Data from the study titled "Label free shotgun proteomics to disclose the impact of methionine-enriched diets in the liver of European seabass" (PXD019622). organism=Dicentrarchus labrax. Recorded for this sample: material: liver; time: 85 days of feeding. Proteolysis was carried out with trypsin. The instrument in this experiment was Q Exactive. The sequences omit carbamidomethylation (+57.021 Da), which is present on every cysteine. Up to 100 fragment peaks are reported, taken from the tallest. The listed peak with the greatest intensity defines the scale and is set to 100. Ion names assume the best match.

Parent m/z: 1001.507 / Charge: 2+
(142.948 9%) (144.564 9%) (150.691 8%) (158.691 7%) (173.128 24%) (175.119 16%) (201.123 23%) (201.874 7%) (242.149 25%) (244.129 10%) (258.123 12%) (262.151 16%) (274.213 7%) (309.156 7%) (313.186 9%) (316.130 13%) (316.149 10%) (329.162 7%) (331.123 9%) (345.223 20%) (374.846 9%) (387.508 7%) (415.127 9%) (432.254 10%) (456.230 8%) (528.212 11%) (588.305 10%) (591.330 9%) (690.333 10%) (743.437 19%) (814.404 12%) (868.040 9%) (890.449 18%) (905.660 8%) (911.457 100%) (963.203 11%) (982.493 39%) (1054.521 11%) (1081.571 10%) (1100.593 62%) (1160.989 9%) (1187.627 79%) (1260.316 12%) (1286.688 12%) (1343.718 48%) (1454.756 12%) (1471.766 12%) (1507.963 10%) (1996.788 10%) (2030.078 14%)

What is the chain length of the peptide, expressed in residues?
Residue count: 19.

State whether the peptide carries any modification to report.
Modifications to report: none.

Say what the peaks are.
1187.627: y(11) | 1100.593: y(10) | 1343.718: y(13) | 173.128: a(2) | 201.123: b(2) | 890.449: y(8) | 175.119: y(1) | 262.151: y(2) | 1471.766: y(14) | 1286.688: y(12) | 1454.756: y(14)-NH3 | 244.129: internal GVS | 432.254: y(4) | 316.149: b(3) | 690.333: y(6) | 331.123: internal DSQ

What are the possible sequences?
1) SLDSQQGVSPISIEEAVSR	high